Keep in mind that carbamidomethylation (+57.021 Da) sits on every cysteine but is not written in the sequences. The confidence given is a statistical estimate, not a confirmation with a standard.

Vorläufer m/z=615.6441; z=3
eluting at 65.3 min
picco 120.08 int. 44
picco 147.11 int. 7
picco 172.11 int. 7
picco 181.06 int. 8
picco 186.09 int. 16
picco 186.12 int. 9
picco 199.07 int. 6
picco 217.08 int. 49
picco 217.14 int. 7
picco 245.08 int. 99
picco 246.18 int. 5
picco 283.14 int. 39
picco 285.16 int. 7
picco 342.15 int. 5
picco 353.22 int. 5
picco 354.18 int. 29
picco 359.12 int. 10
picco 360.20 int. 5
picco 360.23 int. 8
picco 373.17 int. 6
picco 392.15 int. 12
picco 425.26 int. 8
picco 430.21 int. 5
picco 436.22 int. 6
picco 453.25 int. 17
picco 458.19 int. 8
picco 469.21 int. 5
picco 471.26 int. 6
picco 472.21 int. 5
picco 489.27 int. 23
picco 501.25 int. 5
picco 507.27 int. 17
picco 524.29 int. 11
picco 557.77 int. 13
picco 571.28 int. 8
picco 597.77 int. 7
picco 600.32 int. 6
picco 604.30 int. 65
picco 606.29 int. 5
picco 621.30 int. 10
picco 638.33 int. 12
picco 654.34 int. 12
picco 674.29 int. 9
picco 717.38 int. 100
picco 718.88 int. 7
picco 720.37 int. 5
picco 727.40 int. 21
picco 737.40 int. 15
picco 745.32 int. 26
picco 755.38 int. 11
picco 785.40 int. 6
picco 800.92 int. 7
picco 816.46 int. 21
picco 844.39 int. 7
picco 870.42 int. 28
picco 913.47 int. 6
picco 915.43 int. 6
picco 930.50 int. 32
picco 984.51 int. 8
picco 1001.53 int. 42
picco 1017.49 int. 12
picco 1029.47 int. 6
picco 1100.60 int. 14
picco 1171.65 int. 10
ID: DEFPGQAVANVIDENVK
Conf.: 99%
Formula: C80H125N21O29; Monoisotopic mass: 1843.8952 Da; Bond coverage: 13 of 16; From protein: Interleukin-1 receptor-like 2 (IL1RL2, Q9HB29); Measured neutral mass: 1843.910 Da
Explained peaks: 147.11 y1 | 246.18 y2 | 360.23 y3 | 489.27 y4 | 604.30 y5 | 717.38 y6 | 816.46 y7 | 930.50 y8 | 1001.53 y9 | 1100.60 y10 | 1171.65 y11 | 727.40 y14^2+ | 800.92 y15^2+ | 245.08 b2 | 392.15 b3 | 674.29 b6 | 745.32 b7 | 844.39 b8 | 915.43 b9 | 1029.47 b10 | 471.26 y4-18 | 913.47 y8-17 | 984.51 y9-17 | 718.88 y14-17^2+ | 217.08 a2 | 186.09 GQ internal | 283.14 PGQ internal | 285.16 VAN internal | 354.18 PGQA internal | 359.12 DEN internal | 453.25 PGQAV internal | 458.19 DENV internal | 472.21 IDEN internal | 524.29 PGQAVA internal | 120.08 imm. F

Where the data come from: This one is from Homo sapiens. The digest was prepared with trypsin. The data were collected using HCD fragmentation.